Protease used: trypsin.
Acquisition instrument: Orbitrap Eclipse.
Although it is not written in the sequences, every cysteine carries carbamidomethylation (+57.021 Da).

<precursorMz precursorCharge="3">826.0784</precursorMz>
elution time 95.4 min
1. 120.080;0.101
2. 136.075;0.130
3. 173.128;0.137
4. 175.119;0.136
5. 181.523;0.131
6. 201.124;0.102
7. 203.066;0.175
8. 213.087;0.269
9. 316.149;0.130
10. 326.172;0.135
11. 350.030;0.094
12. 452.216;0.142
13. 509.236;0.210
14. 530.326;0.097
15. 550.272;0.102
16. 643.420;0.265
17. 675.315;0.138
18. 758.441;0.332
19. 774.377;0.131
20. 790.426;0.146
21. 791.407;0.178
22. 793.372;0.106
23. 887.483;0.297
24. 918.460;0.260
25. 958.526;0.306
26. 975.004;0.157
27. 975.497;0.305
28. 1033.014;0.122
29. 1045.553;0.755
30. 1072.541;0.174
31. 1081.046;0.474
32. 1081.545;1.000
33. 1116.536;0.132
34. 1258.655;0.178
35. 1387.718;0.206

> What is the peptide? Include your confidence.
SDLPDLPDHVENVSAEDLELLR
Match confidence: 99%

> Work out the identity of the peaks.
175.119 → y1
203.066 → b2
213.087 → internal PD
316.149 → b3
326.172 → internal DLP
530.326 → y4
643.420 → y5
675.315 → internal PDLPDH
758.441 → y6
887.483 → y7
918.460 → y16 2+
958.526 → y8
975.004 → y17 2+
975.497 → y17 2+ isotope
1045.553 → y9
1072.541 → y19-NH3 2+
1081.046 → y19 2+
1081.545 → y19 2+ isotope
1258.655 → y11
1387.718 → y12

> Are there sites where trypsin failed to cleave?
There are none.

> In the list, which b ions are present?
b2 and b3.

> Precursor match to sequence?
A theoretical m/z of 826.0782 puts the error at +0.2 ppm.